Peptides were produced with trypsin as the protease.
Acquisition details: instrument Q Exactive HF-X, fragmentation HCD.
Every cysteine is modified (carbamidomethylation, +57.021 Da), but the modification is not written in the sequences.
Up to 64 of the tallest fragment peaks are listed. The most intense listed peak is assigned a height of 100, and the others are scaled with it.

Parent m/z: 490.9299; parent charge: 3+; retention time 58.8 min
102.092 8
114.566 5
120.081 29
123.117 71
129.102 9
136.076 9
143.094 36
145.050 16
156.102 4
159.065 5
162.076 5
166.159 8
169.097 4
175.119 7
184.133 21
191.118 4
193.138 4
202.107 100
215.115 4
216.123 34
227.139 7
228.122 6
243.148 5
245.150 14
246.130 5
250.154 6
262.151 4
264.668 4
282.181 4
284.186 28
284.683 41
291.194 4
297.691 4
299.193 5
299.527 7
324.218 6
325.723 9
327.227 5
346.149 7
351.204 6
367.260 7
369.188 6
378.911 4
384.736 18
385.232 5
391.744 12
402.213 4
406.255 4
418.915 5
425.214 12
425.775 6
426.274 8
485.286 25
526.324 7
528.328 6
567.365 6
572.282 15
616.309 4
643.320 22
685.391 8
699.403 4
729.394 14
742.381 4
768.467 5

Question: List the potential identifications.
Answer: FGDKPALVAFYSR, probability 0.99

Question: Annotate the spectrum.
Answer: {"175.12": "y(1)", "262.15": "y(2)", "425.21": "y(3)", "572.28": "y(4)", "643.32": "y(5)", "742.38": "y(6)", "616.31": "b(6)", "729.39": "b(7)", "120.08": "imm(F)", "136.08": "imm(Y)"}